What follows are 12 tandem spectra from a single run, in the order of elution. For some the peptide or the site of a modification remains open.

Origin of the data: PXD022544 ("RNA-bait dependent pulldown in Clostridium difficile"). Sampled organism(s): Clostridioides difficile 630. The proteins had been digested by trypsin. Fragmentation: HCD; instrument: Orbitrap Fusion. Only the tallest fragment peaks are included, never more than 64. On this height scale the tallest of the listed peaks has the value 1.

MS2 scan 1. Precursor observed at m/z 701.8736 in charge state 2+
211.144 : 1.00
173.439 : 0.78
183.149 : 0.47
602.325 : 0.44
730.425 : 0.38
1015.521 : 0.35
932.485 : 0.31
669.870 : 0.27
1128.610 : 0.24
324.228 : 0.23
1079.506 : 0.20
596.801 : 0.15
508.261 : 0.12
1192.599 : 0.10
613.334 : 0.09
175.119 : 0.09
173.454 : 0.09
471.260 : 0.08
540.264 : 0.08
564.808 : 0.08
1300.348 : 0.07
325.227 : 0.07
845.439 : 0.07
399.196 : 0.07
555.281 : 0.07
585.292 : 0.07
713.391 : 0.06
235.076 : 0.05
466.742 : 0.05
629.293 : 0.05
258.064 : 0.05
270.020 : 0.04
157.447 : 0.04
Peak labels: 175.119 y1; 602.325 y5; 730.425 y6; 845.439 y7; 932.485 y8; 466.742 y8++; 1079.506 y9; 540.264 y9++; 1192.599 y10; 596.801 y10++; 211.144 b2; 324.228 b3; 471.260 b4; 585.292 y5-NH3; 713.391 y6-NH3; 1015.521 y9-CH4SO; 508.261 y9-CH4SO++; 564.808 y10-CH4SO++; 555.281 b10-H2O++; 183.149 a2; 669.870 prec-CH4SO++; 235.076 internal-M(+15.99)S
Peptide call: (+26.02)-IAIM(+15.99)SDKPQTTR, high
Mass error: +2.9 ppm
Bond coverage: 7 of 11

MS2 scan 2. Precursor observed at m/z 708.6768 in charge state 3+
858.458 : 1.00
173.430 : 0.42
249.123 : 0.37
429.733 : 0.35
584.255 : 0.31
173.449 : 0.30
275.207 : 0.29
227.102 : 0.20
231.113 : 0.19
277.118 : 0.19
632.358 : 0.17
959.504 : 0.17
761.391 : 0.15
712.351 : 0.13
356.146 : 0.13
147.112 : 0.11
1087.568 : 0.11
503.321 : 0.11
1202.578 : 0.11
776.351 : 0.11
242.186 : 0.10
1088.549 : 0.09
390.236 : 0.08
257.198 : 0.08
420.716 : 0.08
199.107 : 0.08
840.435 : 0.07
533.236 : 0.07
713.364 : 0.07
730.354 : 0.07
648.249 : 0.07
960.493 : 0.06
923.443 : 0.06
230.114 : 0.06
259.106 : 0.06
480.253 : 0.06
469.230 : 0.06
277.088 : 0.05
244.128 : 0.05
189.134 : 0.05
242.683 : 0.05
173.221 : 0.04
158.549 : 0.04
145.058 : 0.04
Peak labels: 147.112 y1; 275.207 y2; 390.236 y3; 503.321 y4; 632.358 y5; 761.391 y6; 858.458 y7; 429.733 y7++; 959.504 y8; 480.253 y8++; 1087.568 y10; 1202.578 y11; 730.354 y13++; 277.118 b2; 257.198 y2-H2O; 840.435 y7-H2O; 259.106 b2-H2O; 776.351 b6-H2O; 249.123 a2; 199.107 internal-TP; 227.102 internal-PE; 230.114 internal-GAT; 242.186 internal-LK; 244.128 internal-DK; 277.088 internal-M(+15.99)E; 356.146 internal-PEE; 469.230 internal-PEEL; 533.236 internal-KM(+15.99)EQ; 584.255 internal-PEELD; 712.351 internal-PEELDK
Peptide call: EFLKM(+15.99)EQN(+0.98)GATPEELDKK, high
Mass error: -0.3 ppm
Bond coverage: 12 of 17

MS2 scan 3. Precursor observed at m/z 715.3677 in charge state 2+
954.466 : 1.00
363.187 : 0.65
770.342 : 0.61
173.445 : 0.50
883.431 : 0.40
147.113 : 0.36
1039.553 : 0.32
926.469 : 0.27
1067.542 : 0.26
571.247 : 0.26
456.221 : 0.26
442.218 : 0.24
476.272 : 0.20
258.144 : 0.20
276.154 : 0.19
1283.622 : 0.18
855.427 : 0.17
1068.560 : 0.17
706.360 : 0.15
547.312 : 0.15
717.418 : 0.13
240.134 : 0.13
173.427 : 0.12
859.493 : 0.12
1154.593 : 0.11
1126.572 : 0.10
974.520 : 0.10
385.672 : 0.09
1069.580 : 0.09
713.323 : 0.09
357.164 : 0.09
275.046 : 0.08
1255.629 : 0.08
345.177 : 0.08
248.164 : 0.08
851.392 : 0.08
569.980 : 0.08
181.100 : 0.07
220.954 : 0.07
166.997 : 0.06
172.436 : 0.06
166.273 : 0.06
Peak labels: 147.113 y1; 276.154 y2; 363.187 y3; 476.272 y4; 547.312 y5; 717.418 y7; 859.493 y9; 974.520 y10; 456.221 b4; 571.247 b5; 713.323 b7; 357.164 b7++; 770.342 b8; 385.672 b8++; 883.431 b9; 442.218 b9++; 954.466 b10; 1067.542 b11; 1154.593 b12; 1283.622 b13; 258.144 y2-H2O; 345.177 y3-H2O; 855.427 a9; 926.469 a10; 1039.553 a11; 1255.629 a13; 706.360 prec-H2O++
Peptide call: (+42.01)-RAADDAAGLAISEK, moderate

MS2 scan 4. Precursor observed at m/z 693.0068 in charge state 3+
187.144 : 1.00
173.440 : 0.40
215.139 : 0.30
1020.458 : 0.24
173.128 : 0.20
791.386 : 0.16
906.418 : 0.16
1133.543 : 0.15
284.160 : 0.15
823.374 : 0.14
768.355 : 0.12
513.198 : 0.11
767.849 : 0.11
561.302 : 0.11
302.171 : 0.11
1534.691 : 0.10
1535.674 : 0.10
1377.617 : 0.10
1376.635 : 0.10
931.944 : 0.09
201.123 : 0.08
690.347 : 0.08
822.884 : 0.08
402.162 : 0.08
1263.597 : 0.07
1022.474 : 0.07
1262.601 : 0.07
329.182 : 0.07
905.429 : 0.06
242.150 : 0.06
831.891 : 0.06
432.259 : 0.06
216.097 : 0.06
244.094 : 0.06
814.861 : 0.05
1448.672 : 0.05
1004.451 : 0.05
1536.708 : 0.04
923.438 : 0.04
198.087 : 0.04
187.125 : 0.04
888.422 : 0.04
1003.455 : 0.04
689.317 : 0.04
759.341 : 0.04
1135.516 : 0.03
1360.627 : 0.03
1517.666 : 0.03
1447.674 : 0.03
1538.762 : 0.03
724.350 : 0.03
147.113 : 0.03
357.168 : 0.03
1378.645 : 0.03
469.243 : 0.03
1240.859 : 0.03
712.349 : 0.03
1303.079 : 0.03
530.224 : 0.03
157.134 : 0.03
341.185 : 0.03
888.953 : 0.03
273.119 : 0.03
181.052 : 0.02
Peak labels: 147.113 y1; 432.259 y3; 561.302 y4; 690.347 y5; 791.386 y6; 906.418 y7; 1020.458 y8; 1133.543 y9; 1262.601 y10; 1376.635 y11; 1447.674 y12; 724.350 y12++; 1534.691 y13; 767.849 y13++; 831.891 y14++; 888.422 y15++; 931.944 y16++; 215.139 b2; 302.171 b3; 1517.666 y13-NH3; 759.341 y13-NH3++; 822.884 y14-H2O++; 823.374 y14-NH3++; 923.438 y16-NH3++; 284.160 b3-H2O; 187.144 a2; 173.128 internal-LS-CO; 198.087 internal-QS-H2O; 201.123 internal-LS; 216.097 internal-QS; 242.150 internal-LQ; 244.094 internal-NE; 273.119 internal-SAN; 329.182 internal-SLQ; 402.162 internal-SANE; 768.355 y13++ iso1; 1263.597 y10 iso1; 1448.672 y12 iso1
Peptide call: TLSLQSANEINN(+0.98)TEEREK, high; or TLSLQSANEIN(+0.98)NTEEREK, very low
Mass error: +0.7 ppm
Bond coverage: 15 of 17

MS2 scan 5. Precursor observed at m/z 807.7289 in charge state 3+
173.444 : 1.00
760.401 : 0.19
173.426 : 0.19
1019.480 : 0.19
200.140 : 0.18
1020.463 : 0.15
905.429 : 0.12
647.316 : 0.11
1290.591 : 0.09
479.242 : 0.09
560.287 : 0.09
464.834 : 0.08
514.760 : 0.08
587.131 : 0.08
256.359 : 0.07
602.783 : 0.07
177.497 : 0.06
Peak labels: 905.429 y7; 1019.480 y8; 560.287 b4; 647.316 b5; 760.401 b6; 479.242 b8-H2O++; 514.760 b9-H2O++
Peptide call: (+42.01)-M(+15.99)RTLSLQSANEINNTEEREK, low

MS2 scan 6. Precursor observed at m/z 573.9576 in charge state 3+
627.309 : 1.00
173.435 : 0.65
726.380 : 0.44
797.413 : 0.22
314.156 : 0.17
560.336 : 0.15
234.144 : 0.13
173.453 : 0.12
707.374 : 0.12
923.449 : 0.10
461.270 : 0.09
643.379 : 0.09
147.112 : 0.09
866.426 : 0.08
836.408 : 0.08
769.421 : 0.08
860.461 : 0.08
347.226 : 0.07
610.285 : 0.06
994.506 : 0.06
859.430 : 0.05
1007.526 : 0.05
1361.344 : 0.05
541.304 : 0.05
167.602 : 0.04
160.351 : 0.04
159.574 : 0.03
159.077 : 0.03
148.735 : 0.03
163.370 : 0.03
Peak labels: 147.112 y1; 234.144 y2; 347.226 y3; 461.270 y4; 560.336 y5; 707.374 y6; 836.408 y7; 923.449 y8; 627.309 b5; 314.156 b5++; 726.380 b6; 797.413 b7; 643.379 y6-CH4SO; 610.285 b5-NH3; 866.426 b8-H2O; 769.421 a7; 159.077 internal-AS
Peptide call: (+26.02)-IRDTDVASEM(+15.99)VNLSK, high
Mass error: +0.0 ppm
Bond coverage: 10 of 14

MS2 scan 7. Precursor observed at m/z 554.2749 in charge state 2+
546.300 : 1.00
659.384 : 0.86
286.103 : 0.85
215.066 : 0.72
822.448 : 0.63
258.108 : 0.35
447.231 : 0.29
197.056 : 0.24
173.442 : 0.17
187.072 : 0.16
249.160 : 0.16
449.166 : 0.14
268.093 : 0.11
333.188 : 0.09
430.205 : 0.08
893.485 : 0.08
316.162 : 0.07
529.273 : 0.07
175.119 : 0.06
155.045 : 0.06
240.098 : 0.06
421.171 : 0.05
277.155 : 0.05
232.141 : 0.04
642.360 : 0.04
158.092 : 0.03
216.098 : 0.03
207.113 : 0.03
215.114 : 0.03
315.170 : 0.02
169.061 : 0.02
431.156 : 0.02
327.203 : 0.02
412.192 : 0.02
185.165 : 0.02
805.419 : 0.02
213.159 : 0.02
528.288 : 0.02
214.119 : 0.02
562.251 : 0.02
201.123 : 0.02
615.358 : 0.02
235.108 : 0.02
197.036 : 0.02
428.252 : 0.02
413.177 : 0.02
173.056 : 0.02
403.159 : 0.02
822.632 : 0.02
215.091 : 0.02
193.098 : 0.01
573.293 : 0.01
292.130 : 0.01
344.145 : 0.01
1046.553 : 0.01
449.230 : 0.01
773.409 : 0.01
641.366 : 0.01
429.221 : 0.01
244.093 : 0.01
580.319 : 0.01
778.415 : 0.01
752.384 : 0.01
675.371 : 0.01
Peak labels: 175.119 y1; 232.141 y2; 333.188 y3; 447.231 y4; 546.300 y5; 659.384 y6; 822.448 y7; 893.485 y8; 215.066 b2; 286.103 b3; 449.166 b4; 562.251 b5; 158.092 y1-NH3; 215.114 y2-NH3; 316.162 y3-NH3; 429.221 y4-H2O; 430.205 y4-NH3; 528.288 y5-H2O; 529.273 y5-NH3; 642.360 y6-NH3; 805.419 y7-NH3; 197.056 b2-H2O; 268.093 b3-H2O; 431.156 b4-H2O; 187.072 a2; 258.108 a3; 421.171 a4; 185.165 internal-IV-CO; 207.113 internal-AY-CO; 213.159 internal-IV; 214.119 internal-VN; 216.098 internal-NT; 235.108 internal-AY; 249.160 internal-YI-CO; 277.155 internal-YI; 292.130 internal-GAY; 327.203 internal-IVN; 428.252 internal-IVNT
Peptide call: (+42.01)-DGAYIVNTGR, high
Mass error: -0.4 ppm
Bond coverage: 8 of 9

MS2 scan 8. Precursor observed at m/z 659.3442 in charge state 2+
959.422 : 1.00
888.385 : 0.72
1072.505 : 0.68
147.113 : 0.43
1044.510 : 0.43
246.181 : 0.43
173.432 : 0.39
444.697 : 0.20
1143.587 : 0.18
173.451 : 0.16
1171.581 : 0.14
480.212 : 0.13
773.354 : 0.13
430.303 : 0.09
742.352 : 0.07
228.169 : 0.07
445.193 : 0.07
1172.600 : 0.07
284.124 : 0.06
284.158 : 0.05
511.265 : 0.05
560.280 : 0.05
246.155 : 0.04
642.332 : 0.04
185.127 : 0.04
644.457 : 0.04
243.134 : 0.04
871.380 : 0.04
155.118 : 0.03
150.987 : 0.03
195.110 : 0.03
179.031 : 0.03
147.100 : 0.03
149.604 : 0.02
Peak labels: 147.113 y1; 246.181 y2; 430.303 y4; 511.265 b5; 773.354 b7; 888.385 b8; 444.697 b8++; 959.422 b9; 480.212 b9++; 1072.505 b10; 1171.581 b11; 228.169 y2-H2O; 155.118 a2; 1044.510 a10; 185.127 internal-AI
Peptide call: (+26.02)-VGGDRFDDAIVK, high
Mass error: +1.0 ppm
Bond coverage: 6 of 11

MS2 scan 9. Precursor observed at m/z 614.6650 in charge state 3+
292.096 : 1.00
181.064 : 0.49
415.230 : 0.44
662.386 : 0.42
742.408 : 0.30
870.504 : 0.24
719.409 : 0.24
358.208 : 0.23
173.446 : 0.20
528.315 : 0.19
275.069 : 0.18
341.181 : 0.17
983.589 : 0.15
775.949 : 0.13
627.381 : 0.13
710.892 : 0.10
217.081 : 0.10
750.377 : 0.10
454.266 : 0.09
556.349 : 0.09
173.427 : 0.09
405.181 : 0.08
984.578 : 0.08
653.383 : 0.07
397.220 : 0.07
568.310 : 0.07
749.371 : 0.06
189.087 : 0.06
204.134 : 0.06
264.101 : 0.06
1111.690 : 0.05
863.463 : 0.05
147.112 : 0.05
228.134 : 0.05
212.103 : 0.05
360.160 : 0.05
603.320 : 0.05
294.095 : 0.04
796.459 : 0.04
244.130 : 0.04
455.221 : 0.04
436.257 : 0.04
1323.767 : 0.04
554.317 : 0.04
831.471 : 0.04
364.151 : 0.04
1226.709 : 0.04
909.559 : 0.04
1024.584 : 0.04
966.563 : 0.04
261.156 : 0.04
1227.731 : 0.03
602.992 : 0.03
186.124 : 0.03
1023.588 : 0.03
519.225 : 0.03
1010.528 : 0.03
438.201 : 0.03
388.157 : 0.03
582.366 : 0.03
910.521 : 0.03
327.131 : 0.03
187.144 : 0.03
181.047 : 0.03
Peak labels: 147.112 y1; 204.134 y2; 261.156 y3; 358.208 y4; 415.230 y5; 528.315 y6; 627.381 y7; 742.408 y8; 870.504 y9; 983.589 y10; 1111.690 y11; 556.349 y11++; 1226.709 y12; 1323.767 y13; 662.386 y13++; 719.409 y14++; 775.949 y15++; 292.096 b2; 405.181 b3; 519.225 b4; 186.124 y2-H2O; 244.130 y3-NH3; 341.181 y4-NH3; 966.563 y10-NH3; 653.383 y13-H2O++; 710.892 y14-NH3++; 831.471 y16-NH3++; 275.069 b2-NH3; 388.157 b3-NH3; 264.101 a2; 212.103 internal-NP; 228.134 internal-IN; 327.131 internal-NPD; 454.266 internal-PDKI; 582.366 internal-PDKIK
Peptide call: M(+31.99)QINPDKIKDVIGPGGK, high
Mass error: +0.8 ppm
Bond coverage: 15 of 16

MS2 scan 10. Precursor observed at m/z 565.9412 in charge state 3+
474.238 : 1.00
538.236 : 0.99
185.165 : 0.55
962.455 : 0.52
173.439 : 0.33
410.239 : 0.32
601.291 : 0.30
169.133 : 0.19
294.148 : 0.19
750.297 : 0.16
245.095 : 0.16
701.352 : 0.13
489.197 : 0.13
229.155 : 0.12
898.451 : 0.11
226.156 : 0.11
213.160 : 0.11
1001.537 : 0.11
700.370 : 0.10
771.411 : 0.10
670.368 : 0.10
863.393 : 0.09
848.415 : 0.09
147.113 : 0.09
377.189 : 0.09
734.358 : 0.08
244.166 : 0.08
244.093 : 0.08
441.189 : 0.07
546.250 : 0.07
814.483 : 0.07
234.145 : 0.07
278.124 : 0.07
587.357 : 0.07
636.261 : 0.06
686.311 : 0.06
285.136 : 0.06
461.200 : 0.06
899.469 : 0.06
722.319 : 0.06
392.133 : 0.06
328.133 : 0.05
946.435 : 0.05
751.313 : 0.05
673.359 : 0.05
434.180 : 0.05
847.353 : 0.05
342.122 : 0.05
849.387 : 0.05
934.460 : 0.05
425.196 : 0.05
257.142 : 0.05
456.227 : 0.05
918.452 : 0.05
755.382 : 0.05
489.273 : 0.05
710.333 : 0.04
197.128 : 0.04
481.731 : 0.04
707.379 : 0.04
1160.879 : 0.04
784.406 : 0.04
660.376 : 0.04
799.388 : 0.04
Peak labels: 147.113 y1; 441.189 y3; 538.236 y4; 734.358 y6; 213.160 b2; 701.352 b6; 848.415 b7; 962.455 b8; 481.731 b8++; 185.165 a2; 934.460 a8; 342.122 internal-GM(+15.99)H; 392.133 internal-PMM(+31.99); 546.250 internal-HFFN
Peptide call: VIGM(+15.99)HFFNPVPMM(+31.99)K, very low; or VIGM(+15.99)HFFNPVPM(+31.99)MK, very low

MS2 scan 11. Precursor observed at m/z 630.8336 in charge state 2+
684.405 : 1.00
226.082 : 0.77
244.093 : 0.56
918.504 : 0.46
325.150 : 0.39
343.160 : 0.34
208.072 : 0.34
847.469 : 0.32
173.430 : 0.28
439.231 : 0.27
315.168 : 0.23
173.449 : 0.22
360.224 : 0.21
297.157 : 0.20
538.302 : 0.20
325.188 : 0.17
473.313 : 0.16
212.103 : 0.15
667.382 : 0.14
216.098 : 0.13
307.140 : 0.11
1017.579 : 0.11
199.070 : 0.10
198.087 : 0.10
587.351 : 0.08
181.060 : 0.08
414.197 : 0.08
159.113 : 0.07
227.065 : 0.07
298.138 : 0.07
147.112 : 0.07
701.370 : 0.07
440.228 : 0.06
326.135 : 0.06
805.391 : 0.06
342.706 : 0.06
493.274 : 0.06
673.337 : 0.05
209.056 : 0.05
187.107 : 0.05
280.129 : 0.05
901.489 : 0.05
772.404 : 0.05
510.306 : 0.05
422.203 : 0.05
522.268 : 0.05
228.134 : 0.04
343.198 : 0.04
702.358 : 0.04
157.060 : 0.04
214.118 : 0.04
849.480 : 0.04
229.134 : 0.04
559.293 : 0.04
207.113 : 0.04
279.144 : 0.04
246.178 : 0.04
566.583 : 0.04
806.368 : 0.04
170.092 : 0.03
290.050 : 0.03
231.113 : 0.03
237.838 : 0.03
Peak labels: 147.112 y1; 246.178 y2; 360.224 y3; 473.313 y4; 587.351 y5; 684.405 y6; 342.706 y6++; 847.469 y7; 918.504 y8; 1017.579 y9; 157.060 b1; 244.093 b2; 343.160 b3; 414.197 b4; 343.198 y3-NH3; 667.382 y6-NH3; 901.489 y8-NH3; 226.082 b2-H2O; 227.065 b2-NH3; 325.150 b3-H2O; 326.135 b3-NH3; 216.098 a2; 315.168 a3; 159.113 internal-SV-CO; 187.107 internal-SV; 212.103 internal-PN; 214.118 internal-NV; 228.134 internal-NL; 325.188 internal-PNL; 439.231 internal-PNLN; 538.302 internal-PNLNV
Peptide call: (+42.01)-NSVAYPNLNVK, high
Mass error: +1.3 ppm
Bond coverage: 10 of 10

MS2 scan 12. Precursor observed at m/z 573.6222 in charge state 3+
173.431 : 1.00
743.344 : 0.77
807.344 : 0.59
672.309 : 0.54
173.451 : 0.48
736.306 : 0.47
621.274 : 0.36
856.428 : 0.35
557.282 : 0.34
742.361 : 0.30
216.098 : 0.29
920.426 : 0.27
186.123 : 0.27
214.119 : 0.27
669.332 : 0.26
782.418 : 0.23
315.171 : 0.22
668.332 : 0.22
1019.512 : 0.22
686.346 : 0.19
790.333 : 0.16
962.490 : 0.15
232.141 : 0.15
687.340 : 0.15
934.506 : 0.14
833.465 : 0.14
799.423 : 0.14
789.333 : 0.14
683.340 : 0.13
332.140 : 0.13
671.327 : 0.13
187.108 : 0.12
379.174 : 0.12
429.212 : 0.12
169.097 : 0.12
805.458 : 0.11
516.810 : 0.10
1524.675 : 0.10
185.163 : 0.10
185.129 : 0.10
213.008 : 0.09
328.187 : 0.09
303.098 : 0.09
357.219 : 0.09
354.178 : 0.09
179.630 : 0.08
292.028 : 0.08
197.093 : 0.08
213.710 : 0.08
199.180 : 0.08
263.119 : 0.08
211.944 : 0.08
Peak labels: 232.141 y2; 379.174 y3; 621.274 y5; 736.306 y6; 807.344 y7; 920.426 y8; 214.119 b2; 315.171 b3; 429.212 b4; 686.346 b7; 799.423 b8; 557.282 y5-CH4SO; 672.309 y6-CH4SO; 743.344 y7-CH4SO; 856.428 y8-CH4SO; 197.093 b2-NH3; 668.332 b7-H2O; 669.332 b7-NH3; 782.418 b8-NH3; 186.123 a2
Peptide call: VNTNVSALIAN(+0.98)NQM(+15.99)GR, very high
Mass error: +1.8 ppm
Bond coverage: 10 of 15